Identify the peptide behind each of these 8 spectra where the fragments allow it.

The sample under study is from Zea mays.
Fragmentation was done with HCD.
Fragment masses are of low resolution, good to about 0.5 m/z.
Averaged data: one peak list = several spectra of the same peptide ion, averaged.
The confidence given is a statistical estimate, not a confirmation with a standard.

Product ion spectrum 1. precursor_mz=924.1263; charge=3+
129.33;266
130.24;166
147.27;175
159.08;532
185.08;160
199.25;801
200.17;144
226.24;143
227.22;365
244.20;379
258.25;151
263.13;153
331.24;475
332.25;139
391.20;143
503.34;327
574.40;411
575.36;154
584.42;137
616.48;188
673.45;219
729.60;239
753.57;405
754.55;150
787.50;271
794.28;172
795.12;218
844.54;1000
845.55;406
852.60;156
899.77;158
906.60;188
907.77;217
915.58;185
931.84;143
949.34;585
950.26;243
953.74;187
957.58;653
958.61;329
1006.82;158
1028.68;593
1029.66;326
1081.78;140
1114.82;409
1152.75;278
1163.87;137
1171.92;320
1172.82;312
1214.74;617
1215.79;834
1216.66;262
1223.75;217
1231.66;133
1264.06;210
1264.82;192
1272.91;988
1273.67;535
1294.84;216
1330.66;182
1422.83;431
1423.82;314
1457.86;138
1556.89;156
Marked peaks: y1 = 147.27, y2 = 244.20, y3 = 331.24, y5 = 503.34, y6 = 574.40, y7 = 673.45, y8 = 787.50, y9 = 844.54, y10 = 957.58, y11 = 1028.68, y12 = 1214.74, y18^2 = 949.34, y22^2 = 1171.92, y23^2 = 1215.79, y24^2 = 1272.91, b2 = 227.22, b13 = 1457.86, b13^2 = 729.60, b14 = 1556.89, b16^2 = 907.77, y2-H2O = 226.24, a2 = 199.25, immonium W = 159.08, y6 iso1 = 575.36, y9 iso1 = 845.55, y10 iso1 = 958.61, y11 iso1 = 1029.66
Possible peptides: {"LLNSNSEDVREQ(deam)AVWALGNVAGDSPK": "low, 50%", "LLNSN(deam)SEDVREQAVWALGNVAGDSPK": "low, 40%", "LLN(deam)SNSEDVREQAVWALGNVAGDSPK": "very low, 5%"}
The doubt is over which residue is modified.

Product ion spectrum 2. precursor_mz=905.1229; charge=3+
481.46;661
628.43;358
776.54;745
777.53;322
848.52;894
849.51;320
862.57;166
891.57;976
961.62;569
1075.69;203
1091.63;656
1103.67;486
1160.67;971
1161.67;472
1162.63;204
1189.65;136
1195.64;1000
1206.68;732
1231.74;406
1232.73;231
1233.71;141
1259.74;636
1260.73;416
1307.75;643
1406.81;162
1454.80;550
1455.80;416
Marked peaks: y7 = 776.54, y8 = 891.57, y10 = 1091.63, y11 = 1206.68, y12 = 1307.75, y13 = 1454.80, b6 = 628.43, b8 = 848.52, b9 = 961.62, b9^2 = 481.46, b11 = 1103.67, b12 = 1160.67, b13 = 1259.74, b14 = 1406.81, y11-NH3 = 1189.65, a11 = 1075.69, b8 iso1 = 849.51, b12 iso1 = 1161.67, b13 iso1 = 1260.73, y13 iso1 = 1455.80
Possible peptides: {"RANASQYGLAAGVFTN(deam)SLDTANTLTR": "fairly high, 90%"}
Chemical formula: C115H185N35O41 | Bond coverage: 11 of 25 | Stretches of unproven order: R1-Q6, Y7-G8, S17-L18, T20-R26

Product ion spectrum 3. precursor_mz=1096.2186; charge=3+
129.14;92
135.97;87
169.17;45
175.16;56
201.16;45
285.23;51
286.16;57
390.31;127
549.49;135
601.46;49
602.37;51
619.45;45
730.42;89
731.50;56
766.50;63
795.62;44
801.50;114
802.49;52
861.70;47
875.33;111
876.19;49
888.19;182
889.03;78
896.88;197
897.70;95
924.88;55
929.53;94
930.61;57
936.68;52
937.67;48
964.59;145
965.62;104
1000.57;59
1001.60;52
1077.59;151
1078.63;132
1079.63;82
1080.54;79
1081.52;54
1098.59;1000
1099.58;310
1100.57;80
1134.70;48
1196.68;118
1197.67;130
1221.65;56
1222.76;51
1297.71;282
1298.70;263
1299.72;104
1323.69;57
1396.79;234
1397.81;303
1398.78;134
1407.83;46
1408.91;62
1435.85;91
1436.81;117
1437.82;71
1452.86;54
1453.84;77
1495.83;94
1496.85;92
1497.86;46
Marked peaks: y1 = 175.16, y3 = 390.31, y5 = 619.45, y6 = 766.50, y7 = 929.53, y8 = 1000.57, y9^2 = 549.49, y10 = 1196.68, y11 = 1297.71, y12 = 1396.79, y13 = 1495.83, b6 = 730.42, b7 = 801.50, b8 = 964.59, b9 = 1077.59, b10 = 1134.70, b11 = 1221.65, y2-H2O = 285.23, y2-NH3 = 286.16, y5-NH3 = 602.37, a13 = 1407.83, b13 or y26^2 = 1435.85, b7 iso1 = 802.49, y7 iso1 = 930.61, b8 iso1 = 965.62, b11 iso1 = 1222.76, y11 iso1 = 1298.70, y13 iso1 = 1496.85
Possible peptides: {"MREIAEAYLGSTIK(ac)N(deam)AVVTVPAYFNDSQR": "medium, 65%", "MREIAEAYLGSTIK(ac)NAVVTVPAYFN(deam)DSQR": "very low, 30%"}
The doubt is over which residue is modified.

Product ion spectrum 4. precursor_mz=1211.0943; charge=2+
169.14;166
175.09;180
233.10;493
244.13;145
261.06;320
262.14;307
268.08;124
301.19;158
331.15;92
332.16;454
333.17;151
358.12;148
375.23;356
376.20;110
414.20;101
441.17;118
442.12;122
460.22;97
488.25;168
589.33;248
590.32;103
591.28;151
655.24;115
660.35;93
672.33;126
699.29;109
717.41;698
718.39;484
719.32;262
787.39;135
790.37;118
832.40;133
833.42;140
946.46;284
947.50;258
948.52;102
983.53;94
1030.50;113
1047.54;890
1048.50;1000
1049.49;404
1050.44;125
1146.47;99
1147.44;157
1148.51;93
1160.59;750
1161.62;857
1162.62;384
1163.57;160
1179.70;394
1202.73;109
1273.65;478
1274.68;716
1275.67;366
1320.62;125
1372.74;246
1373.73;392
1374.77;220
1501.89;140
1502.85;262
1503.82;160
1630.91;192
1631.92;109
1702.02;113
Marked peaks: y1 = 175.09, y3 = 375.23, y4 = 488.25, y5 = 589.33, y6 = 660.35, y7 = 717.41, y8 = 832.40, y9 = 947.50, y10 = 1048.50, y11 = 1161.62, y12 = 1274.68, y13 = 1373.73, y14 = 1502.85, b2 = 261.06, b3 = 332.16, b6 = 591.28, b7 = 719.32, b8 = 790.37, b11 = 1147.44, y3-NH3 = 358.12, a2 = 233.10, y2-H2O or b2-NH3 = 244.13, y10-H2O or b10-H2O = 1030.50, y3 iso1 = 376.20, y5 iso1 = 590.32, y9 iso1 = 948.52, y10 iso1 = 1049.49, b11 iso1 = 1148.51, y11 iso1 = 1162.62, y12 iso1 = 1275.67, y13 iso1 = 1374.77, y14 iso1 = 1503.82
Possible peptides: {"M(ox)IASGDQAQ(deam)EVIITN(deam)DGATILSR": "medium, 65%", "M(ox)IASGDQ(deam)AQ(deam)EVIITNDGATILSR": "very low, 25%", "M(ox)IASGDQ(deam)AQEVIITN(deam)DGATILSR": "very low, 10%"}
The doubt is over which residue is modified.

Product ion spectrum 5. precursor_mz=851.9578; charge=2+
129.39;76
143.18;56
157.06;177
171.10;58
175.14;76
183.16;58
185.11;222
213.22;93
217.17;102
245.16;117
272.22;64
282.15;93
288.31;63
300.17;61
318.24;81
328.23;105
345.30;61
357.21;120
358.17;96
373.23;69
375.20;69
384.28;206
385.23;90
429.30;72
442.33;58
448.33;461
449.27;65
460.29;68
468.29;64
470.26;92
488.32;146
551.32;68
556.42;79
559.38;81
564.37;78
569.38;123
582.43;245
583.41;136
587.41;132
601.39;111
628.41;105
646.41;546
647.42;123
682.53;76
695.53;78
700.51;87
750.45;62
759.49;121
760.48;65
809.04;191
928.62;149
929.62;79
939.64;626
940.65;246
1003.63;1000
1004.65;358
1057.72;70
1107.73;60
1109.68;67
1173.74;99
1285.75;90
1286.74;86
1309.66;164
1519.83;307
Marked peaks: y4 = 448.33, y6 = 646.41, y7 = 759.49, y9 = 1003.63, y11 = 1173.74, b2 = 213.22, b3 = 328.23, b4 = 429.30, b6 = 587.41, b7 = 700.51, b10 = 1057.72, y6-H2O = 628.41, b6-H2O = 569.38, b7-H2O = 682.53, a2 = 185.11, a3 = 300.17, a6 = 559.38, y4 iso1 = 449.27, y6 iso1 = 647.42, y7 iso1 = 760.48, y9 iso1 = 1004.65
Possible peptides: {"LVDTTGIPFLPTPM(ox)GK": "high, 99%"}
Chemical formula: C78H127N17O23S | Bond coverage: 9 of 15 | Stretches of unproven order: L1-V2, P8-F9, P11-T12, P13-K16

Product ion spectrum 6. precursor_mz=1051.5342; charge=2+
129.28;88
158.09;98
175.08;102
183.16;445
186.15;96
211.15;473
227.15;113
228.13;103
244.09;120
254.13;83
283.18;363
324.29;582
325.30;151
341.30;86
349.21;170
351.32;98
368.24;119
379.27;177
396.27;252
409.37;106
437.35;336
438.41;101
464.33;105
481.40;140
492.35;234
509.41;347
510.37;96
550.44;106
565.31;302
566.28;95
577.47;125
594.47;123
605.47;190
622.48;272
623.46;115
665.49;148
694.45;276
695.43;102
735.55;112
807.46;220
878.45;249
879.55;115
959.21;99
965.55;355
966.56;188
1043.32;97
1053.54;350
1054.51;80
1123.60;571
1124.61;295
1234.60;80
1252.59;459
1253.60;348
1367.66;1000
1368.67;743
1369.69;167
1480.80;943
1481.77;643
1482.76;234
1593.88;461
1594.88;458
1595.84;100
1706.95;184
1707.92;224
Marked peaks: y1 = 175.08, y3 = 349.21, y5 = 565.31, y6 = 694.45, y7 = 807.46, y8 = 878.45, y9 = 965.55, y11 = 1123.60, y12 = 1252.59, y13 = 1367.66, y14 = 1480.80, y15 = 1593.88, y16 = 1706.95, y18^2 = 959.21, b2 = 186.15, b3 = 283.18, b4 = 396.27, b5 = 509.41, b6 = 622.48, b7 = 735.55, y12-H2O = 1234.60, b4-NH3 = 379.27, b5-NH3 = 492.35, b6-NH3 = 605.47, a4 = 368.24, a5 = 481.40, a6 = 594.47, a2 or y1-NH3 = 158.09, b5 iso1 = 510.37, y5 iso1 = 566.28, b6 iso1 = 623.46, y6 iso1 = 695.43, y8 iso1 = 879.55, y9 iso1 = 966.56, y11 iso1 = 1124.61, y12 iso1 = 1253.60, y13 iso1 = 1368.67, y14 iso1 = 1481.77, y15 iso1 = 1594.88, y16 iso1 = 1707.92
Possible peptides: {"NAPILLLDEASSAIESESSR": "high, 99%"}
Chemical formula: C88H148N24O35 | Bond coverage: 15 of 19 | Stretches of unproven order: N1-A2, A10-S11, S16-E17

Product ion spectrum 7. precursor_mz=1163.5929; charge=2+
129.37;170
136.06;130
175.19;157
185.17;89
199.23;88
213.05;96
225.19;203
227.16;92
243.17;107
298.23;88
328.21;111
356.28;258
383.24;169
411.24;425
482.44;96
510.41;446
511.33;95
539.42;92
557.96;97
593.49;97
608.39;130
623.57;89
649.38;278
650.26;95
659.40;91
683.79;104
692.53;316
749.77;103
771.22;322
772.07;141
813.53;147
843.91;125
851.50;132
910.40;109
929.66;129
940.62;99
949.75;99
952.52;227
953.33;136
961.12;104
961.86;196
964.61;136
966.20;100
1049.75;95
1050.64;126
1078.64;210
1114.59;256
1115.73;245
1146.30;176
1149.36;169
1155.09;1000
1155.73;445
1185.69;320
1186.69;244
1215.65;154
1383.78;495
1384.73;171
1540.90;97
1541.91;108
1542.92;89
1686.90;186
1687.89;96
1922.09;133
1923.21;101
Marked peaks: y1 = 175.19, y5 = 649.38, y7 = 851.50, y8 = 964.61, y9 = 1078.64, y10 = 1215.65, y10^2 = 608.39, y12 = 1383.78, y12^2 = 692.53, y15 = 1686.90, y15^2 = 843.91, b2-NH3 = 199.23, b3-NH3 = 298.23, b4-NH3 = 411.24, b5-NH3 = 510.41, b6-NH3 = 623.57, p-H2O^2 = 1155.09, b5-NH3 iso1 = 511.33, y5 iso1 = 650.26, y12 iso1 = 1384.73, y15 iso1 = 1687.89
Possible peptides: {"QSVLVISTDPAHNLSDAFQQR": "high, 99%"}
Chemical formula: C100H160N30O34 | Bond coverage: 8 of 20 | Stretches of unproven order: Q1-I6, S7-D9, P10-A11, S15-D16, A17-Q20

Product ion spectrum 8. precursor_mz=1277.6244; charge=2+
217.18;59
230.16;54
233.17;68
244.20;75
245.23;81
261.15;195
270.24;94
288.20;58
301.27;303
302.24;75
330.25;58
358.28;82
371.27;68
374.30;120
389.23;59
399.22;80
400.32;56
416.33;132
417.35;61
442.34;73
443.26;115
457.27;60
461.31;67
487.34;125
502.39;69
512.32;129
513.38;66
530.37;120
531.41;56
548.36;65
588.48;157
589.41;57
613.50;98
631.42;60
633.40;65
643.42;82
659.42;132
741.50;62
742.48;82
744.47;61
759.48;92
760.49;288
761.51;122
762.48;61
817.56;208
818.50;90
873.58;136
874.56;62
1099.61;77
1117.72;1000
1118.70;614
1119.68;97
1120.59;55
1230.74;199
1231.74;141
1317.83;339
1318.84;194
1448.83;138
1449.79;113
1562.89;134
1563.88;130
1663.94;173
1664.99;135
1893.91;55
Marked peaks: y3 = 301.27, y4 = 416.33, y5 = 487.34, y6 = 588.48, y7 = 659.42, y8 = 760.49, y9 = 873.58, y11 = 1117.72, y12 = 1230.74, y13 = 1317.83, y14 = 1448.83, y15 = 1562.89, y16 = 1663.94, y18 = 1893.91, b2 = 261.15, b3 = 374.30, b4 = 461.31, b5 = 548.36, b7 = 762.48, y4-NH3 = 399.22, y8-H2O = 742.48, y11-H2O = 1099.61, b4-H2O = 443.26, b5-H2O = 530.37, b6-H2O = 643.42, b7-H2O = 744.47, a2 = 233.17, a6 = 633.40, b5-H2O iso1 = 531.41, y6 iso1 = 589.41, y8 iso1 = 761.51, y11 iso1 = 1118.70, y12 iso1 = 1231.74, y13 iso1 = 1318.84, y14 iso1 = 1449.79, y15 iso1 = 1563.88, y16 iso1 = 1664.99
Possible peptides: {"MELSSLTQ(deam)TNMSLPFITATADGPK": "low, 60%", "MELSSLTQTN(deam)MSLPFITATADGPK": "low, 40%"}
The doubt is over which residue is modified.